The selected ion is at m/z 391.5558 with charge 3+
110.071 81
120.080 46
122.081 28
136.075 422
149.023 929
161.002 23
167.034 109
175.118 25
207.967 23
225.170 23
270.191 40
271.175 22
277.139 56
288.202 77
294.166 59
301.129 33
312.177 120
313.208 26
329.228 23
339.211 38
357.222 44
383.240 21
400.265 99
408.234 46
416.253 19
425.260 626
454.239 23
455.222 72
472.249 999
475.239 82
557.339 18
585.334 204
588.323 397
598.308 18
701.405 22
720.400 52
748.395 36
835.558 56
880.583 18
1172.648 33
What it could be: {"RLSDLYHRL": 0.99}
Calculated monoisotopic mass: 1171.6462 Da
Precursor mass error: -0.5 ppm
Intensity explained: 66%
Protein match: Vacuolar fusion protein MON1 homolog B (MON1B, Q7L1V2)
Residues: 447-455
Measured neutral mass: 1171.646 Da
Stretches of unproven order: R1-L2, R8-L9
Interpreted peaks: {"472.249": "b4", "425.260": "y3", "136.075": "imm. Y", "588.323": "y4", "585.334": "b5", "110.071": "imm. H", "288.202": "y2", "455.222": "b4-NH3", "294.166": "internal HR", "720.400": "a6", "408.234": "y3-NH3", "357.222": "b3", "270.191": "b2", "339.211": "b3-H2O", "748.395": "b6", "1172.648": "prec", "301.129": "internal YH", "454.239": "b4-H2O", "329.228": "a3", "701.405": "y5", "271.175": "y2-NH3", "557.339": "a5"}

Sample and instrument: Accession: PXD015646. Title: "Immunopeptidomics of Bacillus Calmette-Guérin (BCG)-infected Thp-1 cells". Protease digestion: not performed. Instrument: Orbitrap Fusion Lumos.